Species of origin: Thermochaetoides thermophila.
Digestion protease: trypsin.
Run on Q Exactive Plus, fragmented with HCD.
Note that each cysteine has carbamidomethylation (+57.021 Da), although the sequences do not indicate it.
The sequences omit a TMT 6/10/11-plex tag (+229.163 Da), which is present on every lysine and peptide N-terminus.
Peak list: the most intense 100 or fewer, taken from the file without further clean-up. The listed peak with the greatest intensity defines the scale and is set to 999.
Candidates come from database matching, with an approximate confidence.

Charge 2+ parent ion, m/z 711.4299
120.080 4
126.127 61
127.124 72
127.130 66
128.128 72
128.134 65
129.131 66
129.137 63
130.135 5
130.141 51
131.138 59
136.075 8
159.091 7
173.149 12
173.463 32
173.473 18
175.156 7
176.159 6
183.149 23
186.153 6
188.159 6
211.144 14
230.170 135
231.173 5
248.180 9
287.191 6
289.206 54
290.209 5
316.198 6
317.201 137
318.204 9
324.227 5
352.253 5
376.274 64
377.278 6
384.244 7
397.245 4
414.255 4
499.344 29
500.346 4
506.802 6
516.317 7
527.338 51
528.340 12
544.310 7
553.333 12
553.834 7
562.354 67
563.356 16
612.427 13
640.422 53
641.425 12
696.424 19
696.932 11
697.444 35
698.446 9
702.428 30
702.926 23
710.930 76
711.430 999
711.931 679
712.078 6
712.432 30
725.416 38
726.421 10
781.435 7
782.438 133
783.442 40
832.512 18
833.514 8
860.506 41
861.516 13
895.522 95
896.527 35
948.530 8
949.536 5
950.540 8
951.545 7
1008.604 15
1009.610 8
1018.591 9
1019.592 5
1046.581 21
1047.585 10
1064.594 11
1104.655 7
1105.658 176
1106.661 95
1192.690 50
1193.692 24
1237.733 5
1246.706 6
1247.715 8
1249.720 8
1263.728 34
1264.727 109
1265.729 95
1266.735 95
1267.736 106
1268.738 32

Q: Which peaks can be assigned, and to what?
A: 376.274 -> y1; 562.354 -> y2; 725.416 -> y3; 782.438 -> y4; 895.522 -> y5; 1008.604 -> y6; 1105.658 -> y7; 553.333 -> y7^2; 317.201 -> b1; 414.255 -> b2; 527.338 -> b3; 640.422 -> b4; 697.444 -> b5; 860.506 -> b6; 1046.581 -> b7; 289.206 -> a1; 499.344 -> a3; 612.427 -> a4; 832.512 -> a6; 1018.591 -> a7; 702.428 -> p-H2O^2; 711.430 -> p^2; 183.149 -> int. PI-CO; 211.144 -> int. PI; 324.227 -> int. PIL; 544.310 -> int. PILGY; 136.075 -> imm. Y; 159.091 -> imm. W; 230.170 -> tag ion; 126.127 -> tag reporter; 127.124 -> tag reporter; 127.130 -> tag reporter; 128.128 -> tag reporter; 128.134 -> tag reporter; 129.131 -> tag reporter; 129.137 -> tag reporter; 130.135 -> tag reporter; 130.141 -> tag reporter; 131.138 -> tag reporter; 231.173 -> tag ion iso1; 290.209 -> a1 iso1; 318.204 -> b1 iso1; 377.278 -> y1 iso1; 500.346 -> a3 iso1; 528.340 -> b3 iso1; 553.834 -> y7^2 iso1; 563.356 -> y2 iso1; 641.425 -> b4 iso1; 698.446 -> b5 iso1; 702.926 -> p-H2O^2 iso1; 711.931 -> p^2 iso1; 712.432 -> p^2 iso2; 726.421 -> y3 iso1; 783.442 -> y4 iso1; 833.514 -> a6 iso1; 861.516 -> b6 iso1; 896.527 -> y5 iso1; 1009.610 -> y6 iso1; 1019.592 -> a7 iso1; 1047.585 -> b7 iso1; 1106.661 -> y7 iso1

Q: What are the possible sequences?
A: {"SPILGYWK": "confident"}

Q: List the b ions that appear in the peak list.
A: b1, b2, b3, b4, b5, b6 and b7.

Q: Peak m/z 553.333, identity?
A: mz=553.333; ion=y7^2; description=the last 7 residues (PILGYWK), charge 2+

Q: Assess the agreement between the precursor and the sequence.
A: Compared with the calculated m/z (711.4315), the error amounts to -2.2 ppm.

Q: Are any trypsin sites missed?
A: The peptide contains none.